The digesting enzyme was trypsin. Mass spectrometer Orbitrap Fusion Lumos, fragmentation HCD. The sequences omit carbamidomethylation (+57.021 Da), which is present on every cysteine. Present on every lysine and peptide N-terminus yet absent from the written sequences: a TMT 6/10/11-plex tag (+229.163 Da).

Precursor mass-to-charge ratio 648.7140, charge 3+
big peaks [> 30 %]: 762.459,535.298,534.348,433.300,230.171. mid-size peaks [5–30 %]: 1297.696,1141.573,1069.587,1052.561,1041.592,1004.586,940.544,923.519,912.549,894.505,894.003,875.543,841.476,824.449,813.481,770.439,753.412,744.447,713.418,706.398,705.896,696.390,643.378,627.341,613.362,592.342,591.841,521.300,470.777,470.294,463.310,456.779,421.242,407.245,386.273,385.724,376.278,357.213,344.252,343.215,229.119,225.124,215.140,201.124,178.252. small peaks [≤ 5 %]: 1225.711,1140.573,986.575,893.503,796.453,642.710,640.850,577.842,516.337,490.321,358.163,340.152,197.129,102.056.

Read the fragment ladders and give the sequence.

At charge 3+, a precursor m/z of 648.7140 gives a neutral mass of 1943.120 Da.

y series, C-terminal end first, starting from the mass of water plus a proton (19.018):
y1 376.278: +357.260 = K(+229.16)
y2 433.300: +57.022 = G
y3 534.348: +101.048 = T
y5 762.459: +228.111 = a gap, perhaps D + L/I, or E + V, or M + P
y6 875.543: +113.084 = L/I
y7 1004.586: +129.043 = E
Intact peptide (MH+) less the final y ion: 939.54 = residues left unassigned

b series, N-terminal residue first, counted from a proton (1.007):
b1 386.273: +385.266 = R with the terminal +229.16
b ion 713.418: +327.145 = residues left unassigned
b ion 770.439: +57.021 = G
b ion 841.476: +71.037 = A
b ion 940.544: +99.068 = V
b ion 1069.587: +129.043 = E
b ion 1297.696: +228.109 = a gap, perhaps D + L/I, or E + V, or M + P

The complement of y 762.459 lies 115.02 from b 1297.696: D
The complement of y 534.348 lies 113.09 from b 1297.696: L/I

Putting the steps together: R{327.145}GAVELDLTGK. This is not a full sequence. L = Leu or Ile.

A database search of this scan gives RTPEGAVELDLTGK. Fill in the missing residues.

327.145 = TPE (calculated 327.143)
Whole peptide: calculated 1943.109 Da, measured 1943.120.

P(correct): 0.99
Peak labels: y3 = 534.348, y2 = 433.300, b8^2 = 535.298, y5 = 762.459, intact tag = 230.171, b8 = 1069.587, b6 = 841.476, b7^2 = 470.777, b6^2 = 421.242, b10 = 1297.696, b6-17 = 824.449, a7 = 912.549, y1 = 376.278, y6 = 875.543, a6 = 813.481, a8 = 1041.592, internal VE-28 = 201.124, y7 = 1004.586, b5-17 = 753.412, b5^2 = 385.724, b9^2+i = 592.342, internal VE = 229.119, b7 = 940.544, b4^2 = 357.213, b9^2 = 591.841, b1 = 386.273, b5 = 770.439, b7-17 = 923.519, b2-17 = 470.294, b11^2+i = 706.398, b4 = 713.418, internal LT = 215.140, b8-17 = 1052.561, y5-18 = 744.447, b11^2 = 705.896, b4-17 = 696.390, internal LT-18 = 197.129, internal ELD-18 = 340.152, immonium E = 102.056, y3-18 = 516.337, y7-18 = 986.575, internal ELD = 358.163, p-18^3 = 642.710